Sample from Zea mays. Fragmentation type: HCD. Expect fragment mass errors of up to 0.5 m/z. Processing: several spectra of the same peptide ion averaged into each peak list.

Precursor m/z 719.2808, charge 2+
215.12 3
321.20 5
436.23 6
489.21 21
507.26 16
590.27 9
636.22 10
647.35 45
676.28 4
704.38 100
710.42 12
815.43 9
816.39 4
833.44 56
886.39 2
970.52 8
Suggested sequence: EGS[Phospho]GGHEGPGGFGGR (highly likely)
Modifications: phosphorylation on S3
Molecular formula: C55H81N20O24P
Calculated mass: 1436.5470 Da
Bonds covered: 5 of 14
Stretches of unproven order: E1-G5, P9-G11, F12-R15
Explained peaks:
mz,ion
215.12,y2-NH3
436.23,y4
507.26,b6-H3PO4
636.22,b7-H3PO4
647.35,y7
704.38,y8
710.42,precursor-H2O 2+
815.43,y9-H2O
833.44,y9
970.52,y10